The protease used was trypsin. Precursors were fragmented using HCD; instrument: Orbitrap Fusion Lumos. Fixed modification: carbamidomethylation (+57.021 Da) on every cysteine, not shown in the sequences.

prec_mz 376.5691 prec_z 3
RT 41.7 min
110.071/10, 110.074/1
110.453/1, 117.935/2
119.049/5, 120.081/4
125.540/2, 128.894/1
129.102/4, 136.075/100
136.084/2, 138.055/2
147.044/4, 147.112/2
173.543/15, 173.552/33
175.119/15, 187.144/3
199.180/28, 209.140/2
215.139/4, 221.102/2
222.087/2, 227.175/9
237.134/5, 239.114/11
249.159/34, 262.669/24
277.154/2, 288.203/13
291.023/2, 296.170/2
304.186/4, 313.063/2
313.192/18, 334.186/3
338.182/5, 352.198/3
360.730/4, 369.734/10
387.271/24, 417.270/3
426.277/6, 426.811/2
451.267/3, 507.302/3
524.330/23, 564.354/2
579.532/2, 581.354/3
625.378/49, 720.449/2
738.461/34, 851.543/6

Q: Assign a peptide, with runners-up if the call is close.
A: YIILTHVIR
Estimated confidence: very strong

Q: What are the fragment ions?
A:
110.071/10 H immonium, 110.074/1 ?
110.453/1 ?, 117.935/2 ?
119.049/5 ?, 120.081/4 ?
125.540/2 ?, 128.894/1 ?
129.102/4 ?, 136.075/100 Y immonium
136.084/2 ?, 138.055/2 ?
147.044/4 ?, 147.112/2 ?
173.543/15 ?, 173.552/33 ?
175.119/15 y1, 187.144/3 internal LT-CO
199.180/28 internal II-CO, 209.140/2 internal HV-CO
215.139/4 internal LT, 221.102/2 internal TH-H2O
222.087/2 ?, 227.175/9 internal II
237.134/5 internal HV, 239.114/11 internal TH
249.159/34 a2, 262.669/24 y4++
277.154/2 b2, 288.203/13 y2
291.023/2 ?, 296.170/2 ?
304.186/4 y5-H2O++, 313.063/2 ?
313.192/18 y5++, 334.186/3 internal LTH-H2O
338.182/5 internal THV, 352.198/3 internal LTH
360.730/4 y6-H2O++, 369.734/10 y6++
387.271/24 y3, 417.270/3 y7-H2O++
426.277/6 y7++, 426.811/2 ?
451.267/3 internal LTHV, 507.302/3 y4-NH3
524.330/23 y4, 564.354/2 precursor++
579.532/2 ?, 581.354/3 ?
625.378/49 y5, 720.449/2 y6-H2O
738.461/34 y6, 851.543/6 y7

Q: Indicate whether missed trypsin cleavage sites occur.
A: Missed sites: 0.

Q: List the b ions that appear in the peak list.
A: b2.

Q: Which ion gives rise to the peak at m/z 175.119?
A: Ion y1 is the peak at m/z 175.119: the last residue (R), charge 1+.

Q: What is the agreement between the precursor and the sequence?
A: Calculation gives m/z 376.5694, hence an error of -0.7 ppm.